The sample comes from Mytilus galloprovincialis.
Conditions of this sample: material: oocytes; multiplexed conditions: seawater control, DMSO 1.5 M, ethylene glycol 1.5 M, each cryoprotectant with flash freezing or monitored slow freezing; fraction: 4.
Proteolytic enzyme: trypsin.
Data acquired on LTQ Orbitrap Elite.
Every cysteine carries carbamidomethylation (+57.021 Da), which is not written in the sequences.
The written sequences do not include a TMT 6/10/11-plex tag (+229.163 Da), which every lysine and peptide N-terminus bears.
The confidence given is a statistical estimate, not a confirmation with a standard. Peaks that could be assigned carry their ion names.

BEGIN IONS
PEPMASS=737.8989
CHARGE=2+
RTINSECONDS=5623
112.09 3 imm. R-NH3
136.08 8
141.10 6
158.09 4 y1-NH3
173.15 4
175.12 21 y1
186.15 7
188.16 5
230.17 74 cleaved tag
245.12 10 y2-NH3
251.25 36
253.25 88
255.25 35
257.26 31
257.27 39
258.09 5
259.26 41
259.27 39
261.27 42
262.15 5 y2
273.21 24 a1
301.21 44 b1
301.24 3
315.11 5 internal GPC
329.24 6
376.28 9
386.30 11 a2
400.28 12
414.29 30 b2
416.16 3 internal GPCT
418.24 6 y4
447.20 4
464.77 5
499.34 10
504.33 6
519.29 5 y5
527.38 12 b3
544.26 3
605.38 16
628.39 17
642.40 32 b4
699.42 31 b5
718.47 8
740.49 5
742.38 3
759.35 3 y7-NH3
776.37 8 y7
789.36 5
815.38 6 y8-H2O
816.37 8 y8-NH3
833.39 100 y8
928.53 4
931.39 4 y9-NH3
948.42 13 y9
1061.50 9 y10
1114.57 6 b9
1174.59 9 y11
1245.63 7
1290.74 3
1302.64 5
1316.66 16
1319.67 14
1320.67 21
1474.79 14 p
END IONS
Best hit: ALIDGPCTGVSR
Confidence: 0.99
PTMs: only the fixed ones
Monoisotopic mass: 1473.7813 Da
Mass error: +1.4 ppm
Bonds covered: 10 of 11
Protein's organism: Mytilus galloprovincialis
Measured neutral mass: 1473.783 Da